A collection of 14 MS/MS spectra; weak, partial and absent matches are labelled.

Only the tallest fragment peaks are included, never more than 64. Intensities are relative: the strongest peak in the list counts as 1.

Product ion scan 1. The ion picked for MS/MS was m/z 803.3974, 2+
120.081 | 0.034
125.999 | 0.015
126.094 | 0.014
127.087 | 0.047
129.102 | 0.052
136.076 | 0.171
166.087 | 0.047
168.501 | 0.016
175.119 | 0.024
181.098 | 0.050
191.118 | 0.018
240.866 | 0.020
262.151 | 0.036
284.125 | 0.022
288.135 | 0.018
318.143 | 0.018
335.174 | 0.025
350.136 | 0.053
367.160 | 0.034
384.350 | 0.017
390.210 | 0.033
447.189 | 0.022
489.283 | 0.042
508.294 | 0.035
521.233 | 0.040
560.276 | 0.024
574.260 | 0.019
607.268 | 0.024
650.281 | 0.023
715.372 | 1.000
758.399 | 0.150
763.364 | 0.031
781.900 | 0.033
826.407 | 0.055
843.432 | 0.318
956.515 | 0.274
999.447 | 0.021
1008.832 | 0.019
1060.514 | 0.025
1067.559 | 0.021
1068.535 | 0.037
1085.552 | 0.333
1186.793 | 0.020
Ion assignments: {"136.076": "immonium Y", "175.119": "y1", "262.151": "y2", "335.174": "internal-YK[Carbamyl]", "350.136": "b3", "390.210": "y3", "489.283": "y4", "521.233": "b4", "650.281": "b5", "715.372": "y6", "763.364": "b6", "826.407": "y7-NH3", "843.432": "y7", "956.515": "y8", "1067.559": "y9-H2O", "1068.535": "y9-NH3", "1085.552": "y9"}
Best match: ADYK[Carbamyl]ELQPEVQSR (confidence 90%)
Elemental formula: C68H108N20O25
Precursor mass error: +0.5 ppm
Backbone bonds with an ion: 9 of 12
Organism: Pseudomonas aeruginosa
Stretches of unproven order: A1-Y3, P8-E9

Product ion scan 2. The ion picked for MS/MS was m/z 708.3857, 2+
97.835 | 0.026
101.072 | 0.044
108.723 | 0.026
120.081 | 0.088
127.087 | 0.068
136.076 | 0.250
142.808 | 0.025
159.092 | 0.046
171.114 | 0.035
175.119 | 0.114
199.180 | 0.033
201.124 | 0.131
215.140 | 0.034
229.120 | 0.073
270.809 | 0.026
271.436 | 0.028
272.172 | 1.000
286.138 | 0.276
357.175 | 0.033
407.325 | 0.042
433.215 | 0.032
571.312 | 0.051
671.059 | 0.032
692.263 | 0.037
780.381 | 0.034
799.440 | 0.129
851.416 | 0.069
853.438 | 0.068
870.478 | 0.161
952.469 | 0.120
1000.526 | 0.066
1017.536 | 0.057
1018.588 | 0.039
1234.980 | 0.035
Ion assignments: {"120.081": "immonium F", "171.114": "b2", "175.119": "y1", "201.124": "internal-DL-CO", "229.120": "internal-DL", "272.172": "y2", "286.138": "b3", "571.312": "y5", "799.440": "y7", "853.438": "y8-NH3", "870.478": "y8", "1000.526": "y9-NH3", "1017.536": "y9"}
Best match: LGDLFAGK[Carbamyl]LADPR (confidence 90%)
Elemental formula: C63H102N18O19
Precursor mass error: -0.0 ppm
Backbone bonds with an ion: 8 of 12
Organism: Pseudomonas aeruginosa
Stretches of unproven order: L1-G2, G7-K8, L9-D11

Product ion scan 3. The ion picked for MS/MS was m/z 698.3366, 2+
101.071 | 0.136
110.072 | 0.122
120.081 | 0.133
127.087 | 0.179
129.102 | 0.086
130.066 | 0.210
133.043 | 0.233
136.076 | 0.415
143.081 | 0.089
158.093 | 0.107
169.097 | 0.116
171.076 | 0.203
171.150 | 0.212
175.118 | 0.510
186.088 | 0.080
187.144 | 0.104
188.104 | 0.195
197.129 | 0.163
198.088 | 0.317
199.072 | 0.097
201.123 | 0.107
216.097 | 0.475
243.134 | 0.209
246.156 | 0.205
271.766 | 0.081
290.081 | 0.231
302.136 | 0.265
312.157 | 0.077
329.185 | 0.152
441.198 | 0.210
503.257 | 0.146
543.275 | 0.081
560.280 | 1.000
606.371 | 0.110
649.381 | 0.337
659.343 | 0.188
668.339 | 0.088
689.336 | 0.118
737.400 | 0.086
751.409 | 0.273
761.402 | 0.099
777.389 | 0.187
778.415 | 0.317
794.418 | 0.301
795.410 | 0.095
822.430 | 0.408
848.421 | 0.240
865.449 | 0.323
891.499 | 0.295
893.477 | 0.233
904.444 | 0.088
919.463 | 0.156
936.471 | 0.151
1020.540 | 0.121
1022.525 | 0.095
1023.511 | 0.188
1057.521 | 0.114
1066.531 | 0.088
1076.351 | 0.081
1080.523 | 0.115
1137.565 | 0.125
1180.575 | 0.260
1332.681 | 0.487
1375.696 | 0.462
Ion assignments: {"120.081": "immonium F", "133.043": "immonium C(cam)", "158.093": "y1-NH3", "175.118": "y1", "188.104": "a2", "198.088": "b2-H2O", "199.072": "b2-NH3", "216.097": "b2", "649.381": "y5", "689.336": "precursor-H2O++", "761.402": "y6-NH3", "778.415": "y6", "891.499": "y7", "1020.540": "y8", "1180.575": "y9"}
Best match: NTC[Carbamidomethyl]EIEGK[Carbamyl]FVR (confidence 85%)
Elemental formula: C58H94N18O20S
Precursor mass error: -1.9 ppm
Backbone bonds with an ion: 6 of 10
Organism: Pseudomonas aeruginosa
Stretches of unproven order: N1-T2, G7-V10

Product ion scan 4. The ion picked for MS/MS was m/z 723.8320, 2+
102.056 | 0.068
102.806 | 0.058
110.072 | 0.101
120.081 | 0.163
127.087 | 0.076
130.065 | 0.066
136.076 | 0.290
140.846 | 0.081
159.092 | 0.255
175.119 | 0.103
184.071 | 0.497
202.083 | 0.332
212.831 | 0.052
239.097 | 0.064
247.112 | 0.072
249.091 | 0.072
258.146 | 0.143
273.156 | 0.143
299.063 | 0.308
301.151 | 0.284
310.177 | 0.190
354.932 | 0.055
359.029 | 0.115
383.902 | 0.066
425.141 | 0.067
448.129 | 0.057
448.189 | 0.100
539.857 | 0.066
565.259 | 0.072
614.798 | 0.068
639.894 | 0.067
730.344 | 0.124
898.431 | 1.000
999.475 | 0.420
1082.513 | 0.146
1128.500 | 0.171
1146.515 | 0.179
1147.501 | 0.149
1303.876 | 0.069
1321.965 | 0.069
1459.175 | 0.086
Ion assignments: {"120.081": "immonium F", "136.076": "immonium Y", "184.071": "b2-H2O", "202.083": "b2", "247.112": "internal-VM[Oxidation]", "249.091": "internal-M[Oxidation]T", "273.156": "a3", "301.151": "b3", "310.177": "y2", "448.189": "b4", "730.344": "y6", "898.431": "y8", "999.475": "y9", "1082.513": "y10-CH4SO", "1128.500": "y10-H2O", "1146.515": "y10"}
Best match: [Carbamyl]-SAVM[Oxidation]TPAGFTDYK (confidence 90%)
Elemental formula: C63H95N15O22S
Precursor mass error: -0.2 ppm
Backbone bonds with an ion: 6 of 12
Organism: Pseudomonas aeruginosa
Stretches of unproven order: S1-A2, P6-A7, G8-D11, Y12-K13

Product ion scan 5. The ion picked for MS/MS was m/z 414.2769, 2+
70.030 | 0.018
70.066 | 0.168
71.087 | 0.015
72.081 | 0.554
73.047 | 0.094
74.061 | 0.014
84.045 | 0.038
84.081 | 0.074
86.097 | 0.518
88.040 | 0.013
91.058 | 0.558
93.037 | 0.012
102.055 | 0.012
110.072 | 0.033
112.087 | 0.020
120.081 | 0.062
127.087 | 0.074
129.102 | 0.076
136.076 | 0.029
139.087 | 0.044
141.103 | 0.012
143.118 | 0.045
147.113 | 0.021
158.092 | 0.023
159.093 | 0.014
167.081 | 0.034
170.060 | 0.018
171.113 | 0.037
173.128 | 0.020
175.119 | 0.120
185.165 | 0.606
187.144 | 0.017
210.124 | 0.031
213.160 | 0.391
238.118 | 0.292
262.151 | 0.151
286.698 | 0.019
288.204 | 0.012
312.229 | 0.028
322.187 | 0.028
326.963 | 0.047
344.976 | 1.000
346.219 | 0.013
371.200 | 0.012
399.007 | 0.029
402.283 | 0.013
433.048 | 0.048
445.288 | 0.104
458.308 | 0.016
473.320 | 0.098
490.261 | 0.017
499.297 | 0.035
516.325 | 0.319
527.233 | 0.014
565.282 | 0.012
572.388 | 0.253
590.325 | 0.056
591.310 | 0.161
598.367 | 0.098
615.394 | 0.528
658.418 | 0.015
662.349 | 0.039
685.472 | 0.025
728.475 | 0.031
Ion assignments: {"72.081": "immonium V", "86.097": "immonium L/I", "112.087": "immonium R-NH3", "143.118": "internal-VA-CO", "158.092": "y1-NH3", "171.113": "internal-VA", "175.119": "y1", "185.165": "a2", "213.160": "b2", "312.229": "b3", "346.219": "y2", "445.288": "y3", "499.297": "y4-NH3", "516.325": "y4", "598.367": "y5-NH3", "615.394": "y5", "728.475": "y6"}
Best match: VLVAVK[Carbamyl]R (confidence 90%)
Elemental formula: C37H70N12O9
Precursor mass error: +0.5 ppm
Backbone bonds with an ion: 6 of 6
Organism: Pseudomonas aeruginosa
Stretches of unproven order: none

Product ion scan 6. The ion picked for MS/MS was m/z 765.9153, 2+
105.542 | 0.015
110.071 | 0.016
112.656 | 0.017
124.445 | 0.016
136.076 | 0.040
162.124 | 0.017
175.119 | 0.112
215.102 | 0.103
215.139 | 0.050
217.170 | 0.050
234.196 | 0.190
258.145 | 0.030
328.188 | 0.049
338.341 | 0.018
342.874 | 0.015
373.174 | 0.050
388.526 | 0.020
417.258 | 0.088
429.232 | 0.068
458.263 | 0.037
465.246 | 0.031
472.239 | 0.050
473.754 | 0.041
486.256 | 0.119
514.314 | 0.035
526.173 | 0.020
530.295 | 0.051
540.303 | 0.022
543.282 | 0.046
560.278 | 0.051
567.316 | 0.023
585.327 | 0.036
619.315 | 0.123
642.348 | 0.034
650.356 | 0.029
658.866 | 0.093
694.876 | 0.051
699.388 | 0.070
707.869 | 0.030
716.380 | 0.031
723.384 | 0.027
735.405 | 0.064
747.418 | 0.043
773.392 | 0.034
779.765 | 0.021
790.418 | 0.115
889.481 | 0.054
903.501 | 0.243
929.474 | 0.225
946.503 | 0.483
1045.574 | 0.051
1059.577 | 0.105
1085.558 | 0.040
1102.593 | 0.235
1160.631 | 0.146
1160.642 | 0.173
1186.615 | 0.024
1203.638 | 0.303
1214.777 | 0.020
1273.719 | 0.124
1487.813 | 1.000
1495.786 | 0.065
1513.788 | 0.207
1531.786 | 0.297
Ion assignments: {"175.119": "y1", "215.102": "b2", "215.139": "internal-IT", "258.145": "internal-TGV", "328.188": "b3", "417.258": "y3", "429.232": "b4", "458.263": "a5", "465.246": "y8-NH3++", "473.754": "y8++", "486.256": "b5", "543.282": "y10-NH3++", "567.316": "b6-H2O", "585.327": "b6", "619.315": "y5", "642.348": "b7", "650.356": "y12-NH3++", "658.866": "y12++", "707.869": "y13-NH3++", "716.380": "y13++", "773.392": "y6-NH3", "790.418": "y6", "889.481": "y7", "929.474": "y8-NH3", "946.503": "y8", "1045.574": "y9", "1085.558": "y10-NH3", "1102.593": "y10", "1186.615": "y11-NH3", "1203.638": "y11"}
Best match: VDITGVGVK[Carbamyl]SDNKR (confidence 90%)
Elemental formula: C63H111N21O23
Precursor mass error: -0.1 ppm
Backbone bonds with an ion: 11 of 13
Stretches of unproven order: S10-D11, N12-K13

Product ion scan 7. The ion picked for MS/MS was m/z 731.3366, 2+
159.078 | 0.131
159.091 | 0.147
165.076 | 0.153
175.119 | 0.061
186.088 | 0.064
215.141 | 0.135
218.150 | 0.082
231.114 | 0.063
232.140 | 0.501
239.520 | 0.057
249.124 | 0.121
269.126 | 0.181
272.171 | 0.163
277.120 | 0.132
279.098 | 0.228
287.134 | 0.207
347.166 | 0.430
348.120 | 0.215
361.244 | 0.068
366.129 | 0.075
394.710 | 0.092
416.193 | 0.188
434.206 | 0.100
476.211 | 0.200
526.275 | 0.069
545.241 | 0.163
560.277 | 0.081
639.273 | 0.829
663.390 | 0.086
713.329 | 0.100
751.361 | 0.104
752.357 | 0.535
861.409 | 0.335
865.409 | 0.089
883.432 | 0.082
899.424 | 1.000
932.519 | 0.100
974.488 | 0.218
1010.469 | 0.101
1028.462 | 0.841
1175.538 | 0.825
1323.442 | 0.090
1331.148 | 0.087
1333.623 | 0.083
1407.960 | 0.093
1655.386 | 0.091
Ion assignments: {"159.078": "internal-GT", "175.119": "y1", "186.088": "b3", "231.114": "internal-TF-H2O", "232.140": "y2", "249.124": "internal-TF", "269.126": "b4-H2O", "277.120": "internal-FE", "287.134": "b4", "347.166": "y3", "416.193": "b5-H2O", "434.206": "b5", "476.211": "y4", "545.241": "b6-H2O", "639.273": "y5", "752.357": "y6", "899.424": "y7", "1010.469": "y8-H2O", "1028.462": "y8", "1175.538": "y9", "1333.623": "y11"}
Best match: GAGTFEFLYEN[Deamidated]GR (confidence 99%)
Elemental formula: C66H92N16O22
Precursor mass error: +1.0 ppm
Backbone bonds with an ion: 11 of 12
Organism: Pseudomonas aeruginosa
Stretches of unproven order: G1-A2

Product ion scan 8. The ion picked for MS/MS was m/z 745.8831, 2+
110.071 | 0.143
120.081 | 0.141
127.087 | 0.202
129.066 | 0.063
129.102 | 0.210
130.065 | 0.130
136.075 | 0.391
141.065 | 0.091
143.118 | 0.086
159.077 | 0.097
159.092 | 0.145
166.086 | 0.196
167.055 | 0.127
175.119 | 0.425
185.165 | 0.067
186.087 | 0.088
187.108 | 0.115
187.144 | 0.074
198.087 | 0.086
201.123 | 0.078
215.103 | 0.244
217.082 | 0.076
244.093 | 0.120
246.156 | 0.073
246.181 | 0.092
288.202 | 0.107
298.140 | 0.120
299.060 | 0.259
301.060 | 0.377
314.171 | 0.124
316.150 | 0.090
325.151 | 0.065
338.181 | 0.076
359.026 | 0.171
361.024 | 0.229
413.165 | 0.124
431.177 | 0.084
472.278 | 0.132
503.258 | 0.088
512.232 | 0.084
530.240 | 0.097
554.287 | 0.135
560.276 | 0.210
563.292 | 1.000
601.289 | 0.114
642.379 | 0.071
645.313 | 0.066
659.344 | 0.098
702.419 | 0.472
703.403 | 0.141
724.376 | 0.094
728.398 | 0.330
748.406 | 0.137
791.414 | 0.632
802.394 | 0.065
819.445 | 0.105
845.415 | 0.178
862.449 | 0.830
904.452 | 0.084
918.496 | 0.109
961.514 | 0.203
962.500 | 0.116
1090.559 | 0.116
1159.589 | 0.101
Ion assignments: {"129.066": "internal-AG", "136.075": "immonium Y", "175.119": "y1", "187.108": "a2", "215.103": "b2", "217.082": "internal-SE", "298.140": "internal-VSE-H2O", "314.171": "b3", "316.150": "internal-VSE", "338.181": "y2", "431.177": "internal-DVSE", "512.232": "b5-H2O", "530.240": "b5", "563.292": "y5", "791.414": "y7", "845.415": "y8-NH3", "862.449": "y8", "961.514": "y9", "1090.559": "y10", "1159.589": "y11-H2O"}
Best match: VDVSEVAGK[Carbamyl]PGAYR (confidence 90%)
Elemental formula: C64H103N19O22
Precursor mass error: -0.6 ppm
Backbone bonds with an ion: 9 of 13
Stretches of unproven order: V1-D2, G8-K9, P10-A12

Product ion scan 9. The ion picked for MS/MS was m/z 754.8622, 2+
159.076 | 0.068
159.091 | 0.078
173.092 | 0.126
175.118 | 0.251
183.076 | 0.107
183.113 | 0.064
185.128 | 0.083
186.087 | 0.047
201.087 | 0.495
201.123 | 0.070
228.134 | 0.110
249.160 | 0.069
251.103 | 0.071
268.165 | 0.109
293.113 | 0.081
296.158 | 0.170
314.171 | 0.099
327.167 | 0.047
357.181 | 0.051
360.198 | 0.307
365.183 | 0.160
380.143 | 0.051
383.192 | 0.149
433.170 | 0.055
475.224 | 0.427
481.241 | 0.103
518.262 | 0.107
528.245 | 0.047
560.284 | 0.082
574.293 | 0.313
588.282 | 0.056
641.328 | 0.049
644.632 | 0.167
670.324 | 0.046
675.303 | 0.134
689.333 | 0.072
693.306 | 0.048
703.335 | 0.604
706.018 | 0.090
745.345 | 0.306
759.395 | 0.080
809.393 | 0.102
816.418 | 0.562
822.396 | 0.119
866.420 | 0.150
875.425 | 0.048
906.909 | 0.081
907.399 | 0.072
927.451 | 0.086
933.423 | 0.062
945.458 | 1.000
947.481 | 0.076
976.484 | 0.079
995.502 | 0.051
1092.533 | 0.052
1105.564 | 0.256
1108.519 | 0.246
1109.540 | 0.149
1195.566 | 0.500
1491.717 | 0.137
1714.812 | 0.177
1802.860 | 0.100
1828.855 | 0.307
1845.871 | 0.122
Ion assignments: {"173.092": "a2", "175.118": "y1", "183.076": "b2-H2O", "183.113": "internal-LS-H2O", "185.128": "internal-AL", "186.087": "internal-GQ", "201.087": "b2", "201.123": "internal-LS", "251.103": "internal-SY", "293.113": "internal-YE", "296.158": "b3-H2O", "314.171": "b3", "360.198": "y3", "380.143": "internal-SYE", "383.192": "b4-H2O", "475.224": "y4", "574.293": "y5", "675.303": "b6-H2O", "693.306": "b6", "703.335": "y6", "816.418": "y7", "927.451": "y8-H2O", "945.458": "y8", "1108.519": "y9", "1195.566": "y10"}
Best match: EALSYEIEVN[Deamidated]GQR (confidence 99%)
Elemental formula: C64H101N17O25
Precursor mass error: -3.7 ppm
Backbone bonds with an ion: 10 of 12
Organism: Pseudomonas aeruginosa
Stretches of unproven order: E1-A2, G11-Q12

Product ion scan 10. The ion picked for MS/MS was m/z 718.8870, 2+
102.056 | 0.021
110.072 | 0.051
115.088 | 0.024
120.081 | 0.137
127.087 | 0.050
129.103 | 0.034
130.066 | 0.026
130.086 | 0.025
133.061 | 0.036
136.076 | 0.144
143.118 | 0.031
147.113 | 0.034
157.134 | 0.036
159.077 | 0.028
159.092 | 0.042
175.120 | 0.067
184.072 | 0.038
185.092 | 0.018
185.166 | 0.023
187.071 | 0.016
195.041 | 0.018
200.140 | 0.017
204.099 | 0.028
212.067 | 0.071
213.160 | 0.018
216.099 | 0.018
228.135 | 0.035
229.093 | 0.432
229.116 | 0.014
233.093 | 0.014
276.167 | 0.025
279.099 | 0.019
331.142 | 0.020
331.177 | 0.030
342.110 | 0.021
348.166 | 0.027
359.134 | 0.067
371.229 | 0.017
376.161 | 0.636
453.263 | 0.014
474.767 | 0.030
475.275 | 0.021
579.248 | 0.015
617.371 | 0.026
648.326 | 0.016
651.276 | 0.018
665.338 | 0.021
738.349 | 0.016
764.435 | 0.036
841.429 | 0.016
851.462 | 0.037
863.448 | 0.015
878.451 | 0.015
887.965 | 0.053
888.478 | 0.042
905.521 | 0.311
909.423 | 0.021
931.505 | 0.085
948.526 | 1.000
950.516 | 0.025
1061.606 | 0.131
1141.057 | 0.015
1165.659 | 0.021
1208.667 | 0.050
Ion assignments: {"120.081": "immonium F", "175.120": "y1", "185.092": "internal-PS", "212.067": "b2-NH3", "229.093": "b2", "276.167": "y2", "348.166": "a3", "359.134": "b3-NH3", "376.161": "b3", "474.767": "y8++", "617.371": "y5", "764.435": "y6", "851.462": "y7", "931.505": "y8-NH3", "948.526": "y8", "1061.606": "y9", "1208.667": "y10"}
Best match: NNFLPSFGK[Carbamyl]ITR (confidence 90%)
Elemental formula: C65H101N19O18
Precursor mass error: +1.6 ppm
Backbone bonds with an ion: 8 of 11
Stretches of unproven order: G8-I10

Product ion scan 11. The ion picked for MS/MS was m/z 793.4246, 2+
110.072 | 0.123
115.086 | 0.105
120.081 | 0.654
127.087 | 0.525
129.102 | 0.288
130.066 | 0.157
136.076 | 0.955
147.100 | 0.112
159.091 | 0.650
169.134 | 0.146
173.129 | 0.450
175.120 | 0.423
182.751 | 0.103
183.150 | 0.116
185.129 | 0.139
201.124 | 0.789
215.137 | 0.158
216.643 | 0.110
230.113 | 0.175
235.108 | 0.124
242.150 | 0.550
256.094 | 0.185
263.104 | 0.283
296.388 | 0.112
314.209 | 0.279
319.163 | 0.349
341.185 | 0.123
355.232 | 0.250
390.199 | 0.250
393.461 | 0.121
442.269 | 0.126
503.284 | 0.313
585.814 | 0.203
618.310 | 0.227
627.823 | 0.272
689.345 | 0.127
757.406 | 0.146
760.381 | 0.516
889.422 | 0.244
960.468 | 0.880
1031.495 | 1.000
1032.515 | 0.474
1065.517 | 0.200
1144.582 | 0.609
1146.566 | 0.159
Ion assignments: {"129.102": "y1-H2O", "173.129": "a2", "185.129": "internal-LA", "201.124": "b2", "242.150": "internal-LQ", "314.209": "b3", "319.163": "y2", "355.232": "internal-LLQ", "390.199": "y3", "442.269": "b4", "503.284": "y4", "618.310": "y5", "627.823": "y12-H2O++", "689.345": "y6", "760.381": "y7", "889.422": "y8", "960.468": "y9", "1031.495": "y10", "1144.582": "y11"}
Best match: SLLQLAAEAADLAD[Carbamidomethyl]K (confidence 75%)

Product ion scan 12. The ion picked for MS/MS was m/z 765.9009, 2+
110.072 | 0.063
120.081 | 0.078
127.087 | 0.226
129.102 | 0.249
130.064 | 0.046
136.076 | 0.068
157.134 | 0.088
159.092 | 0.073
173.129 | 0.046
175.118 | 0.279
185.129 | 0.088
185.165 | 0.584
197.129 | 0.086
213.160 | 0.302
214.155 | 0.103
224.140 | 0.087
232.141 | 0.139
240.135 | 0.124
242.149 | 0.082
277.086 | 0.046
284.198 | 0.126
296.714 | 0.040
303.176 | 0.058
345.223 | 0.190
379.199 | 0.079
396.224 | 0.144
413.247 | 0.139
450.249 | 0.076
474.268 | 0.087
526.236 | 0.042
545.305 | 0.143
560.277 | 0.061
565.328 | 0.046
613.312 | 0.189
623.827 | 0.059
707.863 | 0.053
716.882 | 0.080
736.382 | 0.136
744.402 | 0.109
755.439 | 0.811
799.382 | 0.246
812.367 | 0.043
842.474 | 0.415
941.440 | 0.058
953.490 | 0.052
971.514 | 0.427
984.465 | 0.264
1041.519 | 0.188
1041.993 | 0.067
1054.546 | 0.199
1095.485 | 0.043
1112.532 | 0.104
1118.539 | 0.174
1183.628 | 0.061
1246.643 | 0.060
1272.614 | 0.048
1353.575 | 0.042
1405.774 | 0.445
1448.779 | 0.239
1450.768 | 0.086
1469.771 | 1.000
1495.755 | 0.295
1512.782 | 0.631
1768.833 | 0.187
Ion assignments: {"175.118": "y1", "214.155": "a2", "224.140": "b2-H2O", "232.141": "y2", "242.149": "b2", "345.223": "y3", "396.224": "b3-NH3", "413.247": "b3", "474.268": "y4", "545.305": "y5", "560.277": "b4", "755.439": "y7", "842.474": "y8", "953.490": "y9-H2O", "971.514": "y9", "1054.546": "y10-CH4SO", "1118.539": "y10", "1272.614": "y11-NH3"}
Best match: QLK[Carbamyl]M[Oxidation]ESPLAELGR (confidence 75%); or [Carbamyl]-QLKM[Oxidation]ESPLAELGR (confidence 10%)
Too few site-determining ions to place the modification firmly.

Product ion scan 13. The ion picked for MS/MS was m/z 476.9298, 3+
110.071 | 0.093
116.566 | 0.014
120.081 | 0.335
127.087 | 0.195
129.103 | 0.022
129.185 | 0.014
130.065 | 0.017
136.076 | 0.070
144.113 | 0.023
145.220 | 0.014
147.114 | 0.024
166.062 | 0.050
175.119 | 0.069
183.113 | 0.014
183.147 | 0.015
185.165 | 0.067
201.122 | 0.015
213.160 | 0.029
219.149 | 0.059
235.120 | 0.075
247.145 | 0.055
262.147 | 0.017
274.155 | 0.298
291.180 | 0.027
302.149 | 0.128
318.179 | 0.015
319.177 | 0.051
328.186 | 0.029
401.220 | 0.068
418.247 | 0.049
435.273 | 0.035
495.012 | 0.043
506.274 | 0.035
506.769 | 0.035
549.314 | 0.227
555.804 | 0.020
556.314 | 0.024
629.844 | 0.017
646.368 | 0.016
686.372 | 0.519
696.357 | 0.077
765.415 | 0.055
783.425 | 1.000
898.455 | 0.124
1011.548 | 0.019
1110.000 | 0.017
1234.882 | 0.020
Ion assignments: {"110.071": "immonium H", "120.081": "immonium F", "144.113": "a1", "175.119": "y1", "185.165": "internal-VI-CO", "213.160": "internal-VI", "219.149": "internal-FV-CO", "235.120": "internal-PH", "247.145": "internal-FV", "291.180": "a2", "302.149": "b2-NH3", "319.177": "b2", "328.186": "internal-VID", "401.220": "b3-NH3", "418.247": "b3", "435.273": "y3", "506.274": "y8++", "549.314": "y4", "555.804": "y9++", "686.372": "y5", "783.425": "y6", "898.455": "y7", "1011.548": "y8"}
Best match: K[Carbamyl]FVIDPHNLFR (confidence 80%); or [Carbamyl]-KFVIDPHNLFR (confidence 5%)
Too few site-determining ions to place the modification firmly.
Organism: Pseudomonas aeruginosa

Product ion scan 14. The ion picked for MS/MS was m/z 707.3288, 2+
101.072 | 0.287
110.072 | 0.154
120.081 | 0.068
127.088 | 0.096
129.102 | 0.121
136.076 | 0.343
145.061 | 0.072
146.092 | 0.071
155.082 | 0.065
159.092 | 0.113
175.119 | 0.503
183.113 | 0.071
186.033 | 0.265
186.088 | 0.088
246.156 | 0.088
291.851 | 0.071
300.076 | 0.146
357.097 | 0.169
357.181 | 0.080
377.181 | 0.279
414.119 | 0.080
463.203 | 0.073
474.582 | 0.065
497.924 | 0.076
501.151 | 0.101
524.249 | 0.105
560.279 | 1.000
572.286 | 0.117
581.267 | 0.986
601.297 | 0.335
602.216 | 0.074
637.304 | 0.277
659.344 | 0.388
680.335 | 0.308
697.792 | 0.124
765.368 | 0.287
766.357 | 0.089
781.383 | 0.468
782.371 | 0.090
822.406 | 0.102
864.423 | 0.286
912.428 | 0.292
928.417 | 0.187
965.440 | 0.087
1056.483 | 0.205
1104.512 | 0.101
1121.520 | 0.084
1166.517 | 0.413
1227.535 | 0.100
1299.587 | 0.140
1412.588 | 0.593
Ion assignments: {"101.072": "immonium Q", "120.081": "immonium F", "175.119": "y1", "357.181": "b3", "377.181": "y3", "524.249": "y4", "581.267": "y5", "680.335": "y6", "781.383": "y7", "864.423": "y8-CH4SO", "928.417": "y8", "1056.483": "y9", "1166.517": "y10-H2O", "1299.587": "y11"}
Best match: LDQQM[Oxidation]TVGFSDR picked at isotope +1 (confidence 99%)
Elemental formula: C58H93N17O22S
Backbone bonds with an ion: 9 of 11
Stretches of unproven order: D2-Q3, S10-D11

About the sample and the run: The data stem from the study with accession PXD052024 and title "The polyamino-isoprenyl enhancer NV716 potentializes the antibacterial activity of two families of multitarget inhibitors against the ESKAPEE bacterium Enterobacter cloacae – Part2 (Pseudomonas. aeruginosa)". Source species: Pseudomonas aeruginosa BWHPSA046. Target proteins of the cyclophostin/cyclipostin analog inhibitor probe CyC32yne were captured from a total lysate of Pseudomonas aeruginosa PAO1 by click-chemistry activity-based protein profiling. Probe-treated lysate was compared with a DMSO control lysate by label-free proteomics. Lysate (1 mg/mL) incubated with CyC32yne 200 µM or DMSO overnight; click reaction with desthiobiotin-PEG3-azide; acetone precipitation; streptavidin enrichment; in-gel trypsin digestion; nanoLC-MS/MS on Q Exactive Plus (HCD). Digest: trypsin. Source instrument: Q Exactive Plus. Charge deconvolution was applied to those fragments whose charge was readable.